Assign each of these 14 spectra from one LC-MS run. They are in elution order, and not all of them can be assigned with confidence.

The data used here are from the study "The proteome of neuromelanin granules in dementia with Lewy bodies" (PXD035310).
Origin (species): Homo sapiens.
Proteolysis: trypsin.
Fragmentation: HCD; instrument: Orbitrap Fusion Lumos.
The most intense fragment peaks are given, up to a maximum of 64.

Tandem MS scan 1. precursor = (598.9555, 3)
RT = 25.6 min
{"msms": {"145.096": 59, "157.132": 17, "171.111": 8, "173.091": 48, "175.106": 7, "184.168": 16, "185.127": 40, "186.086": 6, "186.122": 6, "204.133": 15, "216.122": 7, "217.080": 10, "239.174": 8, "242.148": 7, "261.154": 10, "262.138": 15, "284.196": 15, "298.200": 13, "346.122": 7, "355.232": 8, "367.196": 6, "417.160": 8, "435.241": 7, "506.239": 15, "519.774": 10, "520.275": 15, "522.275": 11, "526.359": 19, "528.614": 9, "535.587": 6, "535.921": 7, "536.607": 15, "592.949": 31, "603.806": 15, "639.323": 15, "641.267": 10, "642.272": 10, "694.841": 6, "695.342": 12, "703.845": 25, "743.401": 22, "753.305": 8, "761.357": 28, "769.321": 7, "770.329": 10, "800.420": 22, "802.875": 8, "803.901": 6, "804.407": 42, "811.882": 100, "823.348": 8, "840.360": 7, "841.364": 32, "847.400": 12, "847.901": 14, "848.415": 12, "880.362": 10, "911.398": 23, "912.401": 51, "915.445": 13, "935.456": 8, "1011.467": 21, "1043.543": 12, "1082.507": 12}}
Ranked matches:
1. TATDEAYKDPSNLQGK(cam), probability 65%
2. TATDEAYKD(cam)PSNLQGK, probability 10%
Ion assignments, taking the likeliest candidate: 204.13 y1, 261.15 y2, 800.42 y7, 915.45 y8, 1043.54 y9, 522.28 y9++, 603.81 y10++, 639.32 y11++, 703.85 y12++, 761.36 y13++, 811.88 y14++, 847.40 y15++, 173.09 b2, 186.12 y1-H2O, 694.84 y12-H2O++, 802.88 y14-H2O++, 145.10 a2, 592.95 p-H2O+++, 186.09 internal QG, 217.08 internal TD, 242.15 internal LQ, 346.12 internal TDE, 417.16 internal ATDE, 847.90 y15++ isotope

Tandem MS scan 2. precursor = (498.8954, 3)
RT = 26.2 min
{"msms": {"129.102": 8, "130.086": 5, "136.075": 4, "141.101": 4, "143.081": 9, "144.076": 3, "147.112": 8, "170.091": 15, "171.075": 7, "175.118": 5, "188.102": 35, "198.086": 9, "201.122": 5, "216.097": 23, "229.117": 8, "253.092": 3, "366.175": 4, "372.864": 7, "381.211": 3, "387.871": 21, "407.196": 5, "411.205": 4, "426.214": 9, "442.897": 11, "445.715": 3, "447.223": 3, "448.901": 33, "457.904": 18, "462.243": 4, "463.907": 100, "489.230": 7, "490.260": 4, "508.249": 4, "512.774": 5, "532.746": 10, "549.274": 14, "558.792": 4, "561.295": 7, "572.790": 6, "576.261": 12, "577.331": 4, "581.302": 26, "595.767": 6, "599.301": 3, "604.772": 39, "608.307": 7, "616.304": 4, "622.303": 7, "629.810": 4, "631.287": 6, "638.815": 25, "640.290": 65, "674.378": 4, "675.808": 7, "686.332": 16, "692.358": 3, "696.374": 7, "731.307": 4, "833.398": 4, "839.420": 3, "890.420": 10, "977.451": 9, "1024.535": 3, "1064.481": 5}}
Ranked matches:
1. (cam)-SAAGSSSGFHSWTR, probability 80%
Ion assignments: 175.12 y1, 462.24 y3, 549.27 y4, 686.33 y5, 833.40 y6, 890.42 y7, 445.72 y7++, 977.45 y8, 489.23 y8++, 1064.48 y9, 532.75 y9++, 576.26 y10++, 604.77 y11++, 640.29 y12++, 675.81 y13++, 216.10 b2, 595.77 y11-H2O++, 631.29 y12-H2O++, 198.09 b2-H2O, 188.10 a2, 143.08 internal AA

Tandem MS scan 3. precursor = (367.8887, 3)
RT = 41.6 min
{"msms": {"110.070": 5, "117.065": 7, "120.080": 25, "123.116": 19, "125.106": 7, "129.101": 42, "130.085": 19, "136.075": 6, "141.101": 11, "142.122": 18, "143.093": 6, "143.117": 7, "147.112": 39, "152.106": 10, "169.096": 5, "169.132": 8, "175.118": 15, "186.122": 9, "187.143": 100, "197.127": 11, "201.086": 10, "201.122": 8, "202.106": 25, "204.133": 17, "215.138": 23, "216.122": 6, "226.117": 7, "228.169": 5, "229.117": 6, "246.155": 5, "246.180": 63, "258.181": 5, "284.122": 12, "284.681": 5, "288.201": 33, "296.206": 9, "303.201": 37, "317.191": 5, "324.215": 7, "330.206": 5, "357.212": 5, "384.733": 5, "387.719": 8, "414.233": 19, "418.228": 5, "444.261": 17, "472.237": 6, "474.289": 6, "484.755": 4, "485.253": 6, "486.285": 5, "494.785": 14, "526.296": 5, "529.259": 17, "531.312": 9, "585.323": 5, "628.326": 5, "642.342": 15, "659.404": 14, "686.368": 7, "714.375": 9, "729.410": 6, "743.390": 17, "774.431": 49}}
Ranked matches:
1. LTLDKLD(cam)VK, probability 65%
2. LTLDK(cam)LDVK, probability 5%
Ion assignments, taking the likeliest candidate: 147.11 y1, 246.18 y2, 418.23 y3, 531.31 y4, 659.40 y5, 330.21 y5++, 774.43 y6, 387.72 y6++, 444.26 y7++, 494.79 y8++, 215.14 b2, 129.10 y1-H2O, 130.09 y1-NH3, 228.17 y2-H2O, 197.13 b2-H2O, 187.14 a2, 201.12 internal LD-CO, 229.12 internal LD, 357.21 internal LDK, 414.23 internal KLD(cam), 529.26 internal DKLD(cam)

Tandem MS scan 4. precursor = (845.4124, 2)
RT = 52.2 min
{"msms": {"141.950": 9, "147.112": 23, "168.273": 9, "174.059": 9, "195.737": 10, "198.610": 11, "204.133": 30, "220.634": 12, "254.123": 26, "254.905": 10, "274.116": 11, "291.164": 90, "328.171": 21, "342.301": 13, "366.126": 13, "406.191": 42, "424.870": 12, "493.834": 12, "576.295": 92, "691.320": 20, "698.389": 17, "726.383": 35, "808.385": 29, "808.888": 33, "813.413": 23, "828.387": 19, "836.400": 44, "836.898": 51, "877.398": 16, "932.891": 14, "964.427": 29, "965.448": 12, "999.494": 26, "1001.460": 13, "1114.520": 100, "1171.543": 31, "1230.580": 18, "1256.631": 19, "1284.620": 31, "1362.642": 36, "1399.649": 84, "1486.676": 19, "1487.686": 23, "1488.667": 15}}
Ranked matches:
1. (cam)-NRPTSISWDGLDSGK, probability 65%
Ion assignments: 147.11 y1, 204.13 y2, 291.16 y3, 406.19 y4, 576.30 y6, 691.32 y7, 877.40 y8, 964.43 y9, 1362.64 y13, 328.17 b2, 726.38 b6, 813.41 b7, 999.49 b8, 1114.52 b9, 1171.54 b10, 1284.62 b11, 1399.65 b12, 1486.68 b13, 698.39 a6, 1256.63 a11, 836.40 p-H2O++, 836.90 p-NH3++, 274.12 internal SW, 1487.69 b13 isotope

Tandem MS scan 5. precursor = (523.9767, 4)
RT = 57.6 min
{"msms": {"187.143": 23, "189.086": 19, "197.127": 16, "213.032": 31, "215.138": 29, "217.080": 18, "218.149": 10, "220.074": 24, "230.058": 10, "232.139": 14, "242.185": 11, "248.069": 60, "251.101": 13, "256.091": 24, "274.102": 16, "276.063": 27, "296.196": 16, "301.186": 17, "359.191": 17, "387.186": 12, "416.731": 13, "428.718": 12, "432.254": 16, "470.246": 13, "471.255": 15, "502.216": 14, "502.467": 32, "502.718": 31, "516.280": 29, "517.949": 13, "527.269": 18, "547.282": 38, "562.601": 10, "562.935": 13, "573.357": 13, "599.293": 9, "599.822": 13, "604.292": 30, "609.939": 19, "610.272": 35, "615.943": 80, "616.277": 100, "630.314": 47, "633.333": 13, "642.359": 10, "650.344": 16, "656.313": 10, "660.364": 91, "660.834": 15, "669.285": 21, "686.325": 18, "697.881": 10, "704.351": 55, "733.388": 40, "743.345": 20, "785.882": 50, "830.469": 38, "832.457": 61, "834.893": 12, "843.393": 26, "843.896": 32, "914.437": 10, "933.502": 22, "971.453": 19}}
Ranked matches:
1. SC(cam)C(cam)DYSLHVDISEWH(cam)K, probability 60%
2. SC(cam)C(cam)DYSLHVDISE(cam)WHK, probability 10%
Ion assignments, taking the likeliest candidate: 527.27 y3, 656.31 y4, 743.35 y5, 428.72 y6++, 971.45 y7, 604.29 y9++, 660.83 y10++, 704.35 y11++, 785.88 y12++, 843.39 y13++, 562.60 y13+++, 615.94 y14+++, 669.29 y15+++, 502.22 y15++++, 248.07 b2, 230.06 b2-H2O, 220.07 a2, 502.47 y15++++ isotope, 502.72 y15++++ 2nd isotope, 562.94 y13+++ isotope, 616.28 y14+++ isotope, 843.90 y13++ isotope

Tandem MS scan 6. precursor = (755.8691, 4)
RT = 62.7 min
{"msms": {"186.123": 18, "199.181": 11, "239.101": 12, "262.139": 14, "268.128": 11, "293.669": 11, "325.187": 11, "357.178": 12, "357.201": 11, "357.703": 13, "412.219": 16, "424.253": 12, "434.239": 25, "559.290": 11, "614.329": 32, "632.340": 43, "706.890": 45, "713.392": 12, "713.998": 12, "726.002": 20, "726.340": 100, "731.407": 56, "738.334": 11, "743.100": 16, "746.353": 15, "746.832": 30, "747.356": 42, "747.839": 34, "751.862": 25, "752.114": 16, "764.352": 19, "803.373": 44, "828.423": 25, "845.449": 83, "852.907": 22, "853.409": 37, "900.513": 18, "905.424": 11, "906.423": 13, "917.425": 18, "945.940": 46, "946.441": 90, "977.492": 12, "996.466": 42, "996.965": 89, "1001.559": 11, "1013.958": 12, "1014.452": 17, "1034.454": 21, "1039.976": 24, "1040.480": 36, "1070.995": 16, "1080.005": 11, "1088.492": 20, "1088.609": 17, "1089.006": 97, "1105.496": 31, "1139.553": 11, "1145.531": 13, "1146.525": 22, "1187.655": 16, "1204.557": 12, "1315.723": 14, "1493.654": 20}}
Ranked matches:
1. (cam)-KTFPTVNPSTGEVIC(cam)QVAEGDKEDVDK, probability 55%
2. K(cam)TFPTVNPSTGEVIC(cam)QVAEGDKEDVDK, probability 30%
Ion assignments, taking the likeliest candidate: 262.14 y2, 905.42 y8, 1034.45 y9, 1105.50 y10, 1204.56 y11, 746.83 y13++, 803.37 y14++, 852.91 y15++, 917.43 y16++, 945.94 y17++, 996.47 y18++, 1039.98 y19++, 1088.49 y20++, 726.00 y20+++, 1145.53 y21++, 186.12 b1, 434.24 b3, 632.34 b5, 731.41 b6, 845.45 b7, 614.33 b5-H2O, 713.39 b6-H2O, 357.20 b6-H2O++, 828.42 b7-NH3, 357.18 internal VAEG, 412.22 internal PTVN, 853.41 y15++ isotope, 946.44 y17++ isotope, 996.97 y18++ isotope, 1040.48 y19++ isotope

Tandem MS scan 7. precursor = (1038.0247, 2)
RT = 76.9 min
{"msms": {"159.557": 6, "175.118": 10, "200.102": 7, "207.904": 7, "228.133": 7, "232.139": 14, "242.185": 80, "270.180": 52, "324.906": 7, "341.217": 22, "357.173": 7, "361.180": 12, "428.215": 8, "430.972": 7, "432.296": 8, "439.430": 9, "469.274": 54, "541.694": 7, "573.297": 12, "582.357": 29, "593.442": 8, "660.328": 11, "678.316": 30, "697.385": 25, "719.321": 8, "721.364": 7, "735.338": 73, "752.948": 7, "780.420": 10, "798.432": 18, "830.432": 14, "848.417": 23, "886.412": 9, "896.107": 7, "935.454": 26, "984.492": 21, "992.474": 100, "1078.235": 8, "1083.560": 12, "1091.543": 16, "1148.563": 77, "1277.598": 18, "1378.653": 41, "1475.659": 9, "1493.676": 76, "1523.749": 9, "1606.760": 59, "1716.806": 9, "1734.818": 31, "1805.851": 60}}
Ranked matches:
1. (cam)-LVAQLDTEGVGSLGPGYEGR, probability 65%
Ion assignments: 175.12 y1, 232.14 y2, 361.18 y3, 678.32 y6, 735.34 y7, 848.42 y8, 935.45 y9, 992.47 y10, 1091.54 y11, 1148.56 y12, 1277.60 y13, 1378.65 y14, 1493.68 y15, 1606.76 y16, 1734.82 y17, 1805.85 y18, 270.18 b2, 341.22 b3, 469.27 b4, 582.36 b5, 697.39 b6, 798.43 b7, 984.49 b9, 1083.56 b10, 1475.66 y15-H2O, 1716.81 y17-H2O, 780.42 b7-H2O, 242.19 a2, 200.10 internal AQ, 357.17 internal QLD

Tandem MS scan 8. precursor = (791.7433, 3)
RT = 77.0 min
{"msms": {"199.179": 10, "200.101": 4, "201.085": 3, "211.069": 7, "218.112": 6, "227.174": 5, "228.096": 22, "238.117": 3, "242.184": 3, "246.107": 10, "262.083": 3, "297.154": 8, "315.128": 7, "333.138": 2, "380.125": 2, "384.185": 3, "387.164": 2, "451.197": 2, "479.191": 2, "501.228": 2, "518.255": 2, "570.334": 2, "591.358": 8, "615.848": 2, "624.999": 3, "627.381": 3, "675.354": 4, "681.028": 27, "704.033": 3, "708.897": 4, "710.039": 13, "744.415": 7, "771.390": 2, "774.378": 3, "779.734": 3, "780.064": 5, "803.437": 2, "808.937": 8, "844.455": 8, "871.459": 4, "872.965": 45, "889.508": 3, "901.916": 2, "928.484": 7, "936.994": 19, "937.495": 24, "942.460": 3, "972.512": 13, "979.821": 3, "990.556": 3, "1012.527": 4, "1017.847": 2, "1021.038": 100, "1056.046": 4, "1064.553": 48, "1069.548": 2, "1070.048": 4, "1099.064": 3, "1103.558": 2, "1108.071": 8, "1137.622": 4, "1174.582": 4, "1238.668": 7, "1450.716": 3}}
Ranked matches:
1. (cam)-TSSPAQGAEASVSALRPDLGFVR, probability 85%
Ion assignments: 591.36 y5, 803.44 y7, 615.85 y11++, 708.90 y13++, 744.42 y14++, 808.94 y15++, 844.46 y16++, 872.97 y17++, 936.99 y18++, 972.51 y19++, 1021.04 y20++, 681.03 y20+++, 1064.55 y21++, 710.04 y21+++, 1108.07 y22++, 246.11 b2, 333.14 b3, 501.23 b5, 928.48 y18-NH3++, 1012.53 y20-NH3++, 1056.05 y21-NH3++, 1099.06 y22-H2O++, 228.10 b2-H2O, 315.13 b3-H2O, 218.11 a2, 200.10 internal AQ, 201.09 internal AE, 297.15 internal PAQ, 384.19 internal SPAQ, 937.50 y18++ isotope

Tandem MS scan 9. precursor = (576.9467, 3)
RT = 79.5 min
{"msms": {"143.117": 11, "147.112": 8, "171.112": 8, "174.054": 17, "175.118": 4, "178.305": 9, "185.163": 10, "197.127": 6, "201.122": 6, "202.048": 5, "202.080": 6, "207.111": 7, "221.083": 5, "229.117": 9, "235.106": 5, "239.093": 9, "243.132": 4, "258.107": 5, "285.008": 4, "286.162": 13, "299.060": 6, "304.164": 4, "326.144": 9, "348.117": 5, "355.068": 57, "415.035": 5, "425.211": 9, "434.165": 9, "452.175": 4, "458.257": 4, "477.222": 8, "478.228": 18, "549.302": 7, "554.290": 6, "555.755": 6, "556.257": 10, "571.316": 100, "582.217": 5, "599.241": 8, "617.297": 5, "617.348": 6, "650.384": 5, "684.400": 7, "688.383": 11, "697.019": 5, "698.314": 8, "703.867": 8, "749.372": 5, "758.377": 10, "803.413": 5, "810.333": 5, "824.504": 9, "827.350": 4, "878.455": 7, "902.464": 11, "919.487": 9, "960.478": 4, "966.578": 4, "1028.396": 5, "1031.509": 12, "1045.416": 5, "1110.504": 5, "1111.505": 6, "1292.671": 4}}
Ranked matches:
1. NSSYFVEW(diox)IPNNVK, probability 90%
Ion assignments: 147.11 y1, 571.32 y5, 286.16 y5++, 684.40 y6, 902.46 y7, 1031.51 y8, 202.08 b2, 452.18 b4, 599.24 b5, 698.31 b6, 827.35 b7, 1045.42 b8, 554.29 y5-NH3, 434.17 b4-H2O, 582.22 b5-NH3, 810.33 b7-NH3, 1028.40 b8-NH3, 326.14 internal PNN, 425.21 internal PNNV

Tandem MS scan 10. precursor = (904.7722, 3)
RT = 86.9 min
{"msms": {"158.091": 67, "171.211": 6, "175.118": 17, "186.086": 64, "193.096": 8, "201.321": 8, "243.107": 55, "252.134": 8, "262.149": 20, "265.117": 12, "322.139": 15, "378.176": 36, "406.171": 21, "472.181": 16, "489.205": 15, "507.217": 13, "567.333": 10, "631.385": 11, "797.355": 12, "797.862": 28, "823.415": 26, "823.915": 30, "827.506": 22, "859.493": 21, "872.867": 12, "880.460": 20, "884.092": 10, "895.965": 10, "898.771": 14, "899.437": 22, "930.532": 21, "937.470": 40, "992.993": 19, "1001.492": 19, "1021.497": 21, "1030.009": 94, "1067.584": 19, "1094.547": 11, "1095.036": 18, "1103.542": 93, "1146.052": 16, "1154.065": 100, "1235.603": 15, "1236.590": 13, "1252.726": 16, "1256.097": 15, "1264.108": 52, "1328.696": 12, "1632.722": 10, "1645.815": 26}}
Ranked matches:
1. (cam)-GAGYTFGQDISETFNHANGLTLVSR, probability 75%
Ion assignments: 175.12 y1, 262.15 y2, 859.49 y8, 930.53 y9, 1067.58 y10, 1328.70 y12, 1645.82 y15, 823.42 y15++, 937.47 y17++, 1001.49 y18++, 1030.01 y19++, 1103.54 y20++, 1154.07 y21++, 1235.60 y22++, 1264.11 y23++, 186.09 b2, 243.11 b3, 406.17 b4, 507.22 b5, 992.99 y18-NH3++, 1021.50 y19-NH3++, 1094.55 y20-H2O++, 1095.04 y20-NH3++, 489.21 b5-H2O, 158.09 a2, 378.18 a4, 898.77 p-H2O+++, 265.12 internal YT, 322.14 internal GYT, 823.92 y15++ isotope

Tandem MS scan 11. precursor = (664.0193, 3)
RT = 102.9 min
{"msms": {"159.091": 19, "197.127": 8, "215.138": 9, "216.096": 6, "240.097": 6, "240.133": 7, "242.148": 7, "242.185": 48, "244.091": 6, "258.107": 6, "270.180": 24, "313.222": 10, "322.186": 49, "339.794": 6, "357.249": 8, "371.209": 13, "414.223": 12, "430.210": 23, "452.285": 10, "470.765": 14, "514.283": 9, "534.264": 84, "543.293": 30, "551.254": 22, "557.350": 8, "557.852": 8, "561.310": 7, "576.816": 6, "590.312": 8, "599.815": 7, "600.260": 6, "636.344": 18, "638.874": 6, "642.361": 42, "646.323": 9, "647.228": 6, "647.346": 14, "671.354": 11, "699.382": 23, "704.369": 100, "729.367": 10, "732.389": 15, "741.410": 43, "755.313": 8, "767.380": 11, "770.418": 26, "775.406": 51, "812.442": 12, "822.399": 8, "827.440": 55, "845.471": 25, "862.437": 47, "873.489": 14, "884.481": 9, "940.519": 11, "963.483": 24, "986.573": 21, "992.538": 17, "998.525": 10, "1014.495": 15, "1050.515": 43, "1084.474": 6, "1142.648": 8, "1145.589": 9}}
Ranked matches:
1. (cam)-VIC(cam)LVGAGISTSAGIPDFR, probability 70%
Ion assignments: 322.19 y2, 534.26 y4, 647.35 y5, 704.37 y6, 775.41 y7, 862.44 y8, 963.48 y9, 1050.52 y10, 270.18 b2, 430.21 b3, 543.29 b4, 642.36 b5, 699.38 b6, 770.42 b7, 827.44 b8, 940.52 b9, 1145.59 y11-H2O, 242.19 a2, 216.10 internal SAG, 242.15 internal AGI

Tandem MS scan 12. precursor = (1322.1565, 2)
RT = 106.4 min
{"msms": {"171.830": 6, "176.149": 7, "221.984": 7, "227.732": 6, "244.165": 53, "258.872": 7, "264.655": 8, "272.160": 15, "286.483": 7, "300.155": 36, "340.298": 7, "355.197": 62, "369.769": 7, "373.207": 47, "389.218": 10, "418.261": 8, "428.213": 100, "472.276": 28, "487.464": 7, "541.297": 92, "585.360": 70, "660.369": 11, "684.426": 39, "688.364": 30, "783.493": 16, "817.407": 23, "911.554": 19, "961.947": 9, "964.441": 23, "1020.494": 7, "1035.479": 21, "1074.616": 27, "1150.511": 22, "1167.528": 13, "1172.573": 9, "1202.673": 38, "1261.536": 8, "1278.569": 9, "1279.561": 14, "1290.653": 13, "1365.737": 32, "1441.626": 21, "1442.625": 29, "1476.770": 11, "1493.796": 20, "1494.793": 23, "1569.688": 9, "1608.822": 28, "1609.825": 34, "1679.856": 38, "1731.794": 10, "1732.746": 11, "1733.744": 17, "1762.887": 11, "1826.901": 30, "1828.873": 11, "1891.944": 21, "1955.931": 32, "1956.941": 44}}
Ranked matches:
1. (cam)-LEQLFEM(ox)ADQYQYQVVLVEPK, probability 60%
2. LE(cam)QLFEM(ox)ADQYQYQVVLVEPK, probability 10%
Ion assignments, taking the likeliest candidate: 244.17 y2, 373.21 y3, 472.28 y4, 585.36 y5, 684.43 y6, 783.49 y7, 911.55 y8, 1074.62 y9, 1202.67 y10, 1365.74 y11, 1493.80 y12, 1608.82 y13, 1679.86 y14, 1826.90 y15, 1955.93 y16, 1172.57 y19++, 300.16 b2, 428.21 b3, 541.30 b4, 688.36 b5, 817.41 b6, 964.44 b7, 1035.48 b8, 1150.51 b9, 1278.57 b10, 1441.63 b11, 1569.69 b12, 1732.75 b13, 355.20 y3-H2O, 1476.77 y12-NH3, 1762.89 y15-CH4SO, 1891.94 y16-CH4SO, 1261.54 b10-NH3, 272.16 a2, 660.37 a5, 389.22 internal QLF, 1442.63 b11 isotope, 1494.79 y12 isotope, 1609.83 y13 isotope, 1733.74 b13 isotope, 1956.94 y16 isotope

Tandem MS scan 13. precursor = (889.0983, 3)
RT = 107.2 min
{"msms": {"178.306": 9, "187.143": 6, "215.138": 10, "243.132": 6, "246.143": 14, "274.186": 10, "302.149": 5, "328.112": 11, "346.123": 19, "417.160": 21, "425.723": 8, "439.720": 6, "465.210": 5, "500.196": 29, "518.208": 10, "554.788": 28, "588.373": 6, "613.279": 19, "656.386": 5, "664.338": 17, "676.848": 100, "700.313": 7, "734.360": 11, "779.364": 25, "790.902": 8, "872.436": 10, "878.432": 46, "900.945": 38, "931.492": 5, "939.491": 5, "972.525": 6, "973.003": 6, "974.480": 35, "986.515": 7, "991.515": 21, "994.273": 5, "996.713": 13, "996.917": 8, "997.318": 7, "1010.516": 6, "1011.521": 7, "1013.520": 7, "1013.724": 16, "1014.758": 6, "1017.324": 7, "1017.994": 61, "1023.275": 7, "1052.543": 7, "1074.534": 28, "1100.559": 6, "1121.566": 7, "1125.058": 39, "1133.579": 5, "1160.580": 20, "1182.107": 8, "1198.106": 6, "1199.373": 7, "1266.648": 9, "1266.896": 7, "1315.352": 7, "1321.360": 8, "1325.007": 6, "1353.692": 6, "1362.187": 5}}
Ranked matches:
1. (fo)-STEATLSFGYLDPFPPEERPEVR, probability 70%
2. ST(fo)EATLSFGYLDPFPPEERPEVR, probability 10%
3. S(fo)TEATLSFGYLDPFPPEERPEVR, probability 5%
Ion assignments, taking the likeliest candidate: 274.19 y2, 656.39 y5, 1011.52 y8, 554.79 y9++, 676.85 y11++, 734.36 y12++, 790.90 y13++, 872.44 y14++, 900.95 y15++, 974.48 y16++, 1017.99 y17++, 1074.53 y18++, 1125.06 y19++, 1160.58 y20++, 346.12 b3, 417.16 b4, 518.21 b5, 328.11 b3-H2O, 500.20 b5-H2O, 613.28 b6-H2O, 700.31 b7-H2O, 187.14 internal TL-CO, 215.14 internal TL

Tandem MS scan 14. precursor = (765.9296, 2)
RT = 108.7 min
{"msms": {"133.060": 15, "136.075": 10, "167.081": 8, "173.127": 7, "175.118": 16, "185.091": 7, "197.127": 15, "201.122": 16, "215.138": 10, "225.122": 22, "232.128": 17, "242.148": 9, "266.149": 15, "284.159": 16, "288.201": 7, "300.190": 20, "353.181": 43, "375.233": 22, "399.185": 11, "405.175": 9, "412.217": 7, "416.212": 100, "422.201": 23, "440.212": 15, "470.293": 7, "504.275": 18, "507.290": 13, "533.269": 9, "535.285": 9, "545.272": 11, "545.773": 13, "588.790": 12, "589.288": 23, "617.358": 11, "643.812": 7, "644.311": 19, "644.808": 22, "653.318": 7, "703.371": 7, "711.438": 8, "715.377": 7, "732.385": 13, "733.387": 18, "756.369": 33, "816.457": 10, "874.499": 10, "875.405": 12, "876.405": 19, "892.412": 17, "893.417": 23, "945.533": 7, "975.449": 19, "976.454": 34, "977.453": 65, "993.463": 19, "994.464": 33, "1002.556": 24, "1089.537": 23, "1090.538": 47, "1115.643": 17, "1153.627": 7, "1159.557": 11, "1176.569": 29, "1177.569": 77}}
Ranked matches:
1. SLVIGLQYAGIPSVN, probability 99%
Ion assignments: 133.06 y1, 232.13 y2, 416.21 y4, 201.12 b2, 300.19 b3, 470.29 b5, 711.44 b7, 874.50 b8, 945.53 b9, 1002.56 b10, 1115.64 b11, 399.19 y4-NH3, 173.13 a2, 242.15 internal AGI, 266.15 internal PSV-H2O, 284.16 internal PSV, 136.08 immonium Y